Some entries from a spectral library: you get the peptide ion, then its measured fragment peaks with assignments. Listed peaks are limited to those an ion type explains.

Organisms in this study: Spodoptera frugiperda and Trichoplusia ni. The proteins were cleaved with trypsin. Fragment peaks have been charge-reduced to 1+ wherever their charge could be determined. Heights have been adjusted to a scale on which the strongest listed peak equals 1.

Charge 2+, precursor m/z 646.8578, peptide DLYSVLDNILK
mz 1064.598 abund 0.61 (y_9)
mz 1046.605 abund 0.04 (y_9-18)
mz 901.533 abund 1.00 (y_8)
mz 814.503 abund 0.30 (y_7)
mz 715.434 abund 0.66 (y_6)
mz 602.353 abund 0.17 (y_5)
mz 487.326 abund 0.06 (y_4)
mz 479.215 abund 0.03 (b_4)
mz 461.206 abund 0.12 (b_4-18)
mz 456.248 abund 0.06 (LDNI internal)
mz 392.184 abund 0.06 (b_3)
mz 343.163 abund 0.16 (LDN internal)
mz 260.197 abund 0.05 (y_2)
mz 251.104 abund 0.06 (YS internal)
mz 230.077 abund 0.03 (DN internal)
mz 229.119 abund 0.40 (b_2)
mz 223.109 abund 0.05 (YS-28 internal)
mz 201.124 abund 0.82 (a_2)
mz 147.113 abund 0.10 (y_1)
mz 136.076 abund 0.64 (imm(Y))
mz 130.086 abund 0.04 (y_1-17)
mz 129.102 abund 0.03 (y_1-18)
Probability: 0.99

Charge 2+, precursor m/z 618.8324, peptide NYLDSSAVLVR
mz 959.554 abund 1.00 (y_9)
mz 846.471 abund 0.93 (y_8)
mz 731.444 abund 0.36 (y_7)
mz 644.409 abund 0.07 (y_6)
mz 486.343 abund 0.04 (y_4)
mz 391.197 abund 0.13 (b_3)
mz 278.115 abund 0.25 (b_2)
mz 250.119 abund 0.72 (a_2)
mz 175.119 abund 0.05 (y_1)
mz 136.076 abund 0.23 (imm(Y))
Probability: 0.99

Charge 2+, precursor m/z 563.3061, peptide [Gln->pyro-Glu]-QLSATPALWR
mz 901.484 abund 0.02 (y_8)
mz 814.454 abund 0.02 (y_7)
mz 743.421 abund 0.17 (y_6)
mz 642.373 abund 1.00 (y_5)
mz 554.304 abund 0.04 (parent-18^2+)
mz 545.315 abund 0.05 (y_4)
mz 484.242 abund 0.10 (b_5)
mz 474.283 abund 0.05 (y_3)
mz 466.230 abund 0.05 (b_5-18)
mz 442.246 abund 0.01 (y_8-18^2+)
mz 398.730 abund 0.02 (y_7-18^2+)
mz 383.191 abund 0.07 (b_4)
mz 365.185 abund 0.07 (b_4-18)
mz 363.210 abund 0.02 (y_6-18^2+)
mz 361.202 abund 0.06 (y_2)
mz 355.197 abund 0.01 (a_4)
mz 344.174 abund 0.01 (y_2-17)
mz 312.156 abund 0.11 (b_3)
mz 294.145 abund 0.04 (b_3-18)
mz 282.181 abund 0.02 (PAL internal)
mz 260.124 abund 0.05 (SAT internal)
mz 242.114 abund 0.03 (SAT-18 internal)
mz 225.123 abund 0.01 (b_2)
mz 201.123 abund 0.01 (LS internal)
mz 197.129 abund 0.01 (a_2)
mz 175.120 abund 0.06 (y_1)
mz 173.092 abund 0.03 (AT internal)
mz 169.097 abund 0.02 (PA internal)
mz 159.076 abund 0.01 (SA internal)
mz 145.097 abund 0.01 (AT-28 internal)
mz 131.081 abund 0.01 (SA-28 internal)
Probability: 0.99

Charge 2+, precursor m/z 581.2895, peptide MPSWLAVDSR
mz 1030.536 abund 0.94 (y_9)
mz 933.476 abund 1.00 (y_8)
mz 846.446 abund 0.61 (y_7)
mz 660.368 abund 0.70 (y_6)
mz 547.284 abund 0.74 (y_5)
mz 476.246 abund 0.15 (y_4)
mz 377.180 abund 0.05 (y_3)
mz 371.173 abund 0.12 (PSW internal)
mz 353.160 abund 0.05 (PSW-18 internal)
mz 316.132 abund 0.15 (b_3)
mz 300.172 abund 0.03 (WL internal)
mz 298.123 abund 0.05 (b_3-18)
mz 274.120 abund 0.04 (SW internal)
mz 272.173 abund 0.03 (WL-28 internal)
mz 262.151 abund 0.67 (y_2)
mz 246.124 abund 0.04 (SW-28 internal)
mz 229.101 abund 0.10 (b_2)
mz 201.106 abund 0.11 (a_2)
mz 185.092 abund 0.12 (PS internal)
mz 175.119 abund 0.14 (y_1)
mz 159.092 abund 0.14 (imm(W))
mz 158.092 abund 0.03 (y_1-17)
mz 157.097 abund 0.08 (PS-28 internal)
Probability: 0.99